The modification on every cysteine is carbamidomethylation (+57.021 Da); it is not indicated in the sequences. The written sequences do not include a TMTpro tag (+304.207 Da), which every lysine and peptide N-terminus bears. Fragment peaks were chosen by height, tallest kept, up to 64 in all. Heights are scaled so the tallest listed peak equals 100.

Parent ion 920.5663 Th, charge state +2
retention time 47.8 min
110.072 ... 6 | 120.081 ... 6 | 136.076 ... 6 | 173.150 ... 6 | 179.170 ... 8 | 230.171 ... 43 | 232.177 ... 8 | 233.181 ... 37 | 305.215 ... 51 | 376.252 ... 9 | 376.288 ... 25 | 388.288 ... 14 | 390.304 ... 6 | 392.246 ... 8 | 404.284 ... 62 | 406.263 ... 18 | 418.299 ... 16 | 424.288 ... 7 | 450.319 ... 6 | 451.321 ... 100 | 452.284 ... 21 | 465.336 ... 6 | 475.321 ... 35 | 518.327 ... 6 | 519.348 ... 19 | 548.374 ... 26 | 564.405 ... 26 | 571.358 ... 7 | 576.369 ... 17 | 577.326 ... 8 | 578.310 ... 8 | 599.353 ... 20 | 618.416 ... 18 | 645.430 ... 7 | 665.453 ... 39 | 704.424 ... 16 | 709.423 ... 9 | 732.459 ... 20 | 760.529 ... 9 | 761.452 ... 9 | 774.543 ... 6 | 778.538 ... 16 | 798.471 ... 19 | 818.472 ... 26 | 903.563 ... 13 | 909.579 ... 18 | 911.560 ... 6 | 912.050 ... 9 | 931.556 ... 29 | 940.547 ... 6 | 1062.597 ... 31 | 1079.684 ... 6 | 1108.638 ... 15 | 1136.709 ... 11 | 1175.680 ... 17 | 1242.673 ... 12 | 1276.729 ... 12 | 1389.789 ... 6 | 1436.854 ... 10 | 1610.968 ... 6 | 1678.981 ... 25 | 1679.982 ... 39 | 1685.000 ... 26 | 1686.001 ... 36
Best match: VATQGGIMITIK
Match probability: 99%
Monoisotopic mass: 1839.1149 Da
Explained intensity: 53%
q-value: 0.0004
Measured neutral mass: 1839.118 Da
Residues the ladder does not order: none
Fragment matches:
m/z 305.22: cleaved tag
m/z 376.29: a1
m/z 404.28: b1
m/z 451.32: y1
m/z 475.32: b2
m/z 548.37: a3
m/z 564.41: y2
m/z 576.37: b3
m/z 665.45: y3
m/z 704.42: b4
m/z 760.53: y4-H2O
m/z 761.45: b5
m/z 778.54: y4
m/z 818.47: b6
m/z 903.56: a7
m/z 909.58: y5
m/z 911.56: parent-H2O++
m/z 912.05: parent-NH3++
m/z 931.56: b7
m/z 1062.60: b8
m/z 1079.68: y7
m/z 1136.71: y8
m/z 1175.68: b9
m/z 1276.73: b10
m/z 1436.85: y11

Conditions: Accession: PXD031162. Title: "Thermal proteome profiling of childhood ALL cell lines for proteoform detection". Sample from Homo sapiens. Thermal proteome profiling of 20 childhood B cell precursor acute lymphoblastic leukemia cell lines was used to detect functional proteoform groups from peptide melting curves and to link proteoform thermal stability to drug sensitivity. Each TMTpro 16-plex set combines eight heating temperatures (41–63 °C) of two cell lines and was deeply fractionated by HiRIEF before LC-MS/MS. Recorded for this sample: material: cells; health: childhood B cell precursor acute lymphoblastic leukemia; extract: soluble protein after heat treatment; fraction: 56. The protease used was trypsin. Precursors were fragmented using HCD; instrument: Q Exactive HF.